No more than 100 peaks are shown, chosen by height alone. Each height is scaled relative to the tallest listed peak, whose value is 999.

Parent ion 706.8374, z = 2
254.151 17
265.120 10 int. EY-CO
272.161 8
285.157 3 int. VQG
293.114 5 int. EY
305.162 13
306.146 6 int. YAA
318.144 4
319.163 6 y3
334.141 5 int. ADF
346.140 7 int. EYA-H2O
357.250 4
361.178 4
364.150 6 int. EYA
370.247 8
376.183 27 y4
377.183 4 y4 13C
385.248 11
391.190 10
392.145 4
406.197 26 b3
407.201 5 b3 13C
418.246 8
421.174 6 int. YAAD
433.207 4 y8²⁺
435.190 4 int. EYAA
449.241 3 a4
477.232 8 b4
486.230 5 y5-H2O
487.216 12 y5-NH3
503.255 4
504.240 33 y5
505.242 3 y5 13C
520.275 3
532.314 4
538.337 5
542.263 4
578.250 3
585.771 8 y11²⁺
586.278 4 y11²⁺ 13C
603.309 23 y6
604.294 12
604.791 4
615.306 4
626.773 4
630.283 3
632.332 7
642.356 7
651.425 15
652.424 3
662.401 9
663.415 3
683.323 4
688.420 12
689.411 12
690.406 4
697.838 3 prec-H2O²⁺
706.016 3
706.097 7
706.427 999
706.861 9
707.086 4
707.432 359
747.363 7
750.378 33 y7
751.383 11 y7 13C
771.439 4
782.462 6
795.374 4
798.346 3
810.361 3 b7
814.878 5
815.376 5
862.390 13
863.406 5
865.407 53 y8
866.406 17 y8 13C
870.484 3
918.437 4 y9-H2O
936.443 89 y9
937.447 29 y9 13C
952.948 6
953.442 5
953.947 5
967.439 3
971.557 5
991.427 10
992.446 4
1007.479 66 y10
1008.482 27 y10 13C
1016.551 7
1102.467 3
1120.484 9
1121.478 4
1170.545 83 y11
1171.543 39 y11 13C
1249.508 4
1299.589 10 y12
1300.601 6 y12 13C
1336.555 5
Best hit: LEYAADFVQGDGK 99%
Modified residues: none
Elemental formula: C63H93N15O22
Calculated mass: 1411.6620 Da
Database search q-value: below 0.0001
Taxon: Myxococcus xanthus
Neutral mass: 1411.660 Da
Likely interfering peptide: AGKLPALMSEEEDDQLSER [z=3] - b4 370.247, y3 391.190, b6 538.337, y5 632.332, y6 747.363, b8 782.462, y7 862.390, y8 991.427, y11 1336.555

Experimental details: Sample organism: Myxococcus xanthus DK 1622. Conditions of this sample: strain: DK1622 background; material: cells. Proteins were cut into peptides with trypsin. Mass spectrometer Orbitrap Exploris 480, fragmentation HCD.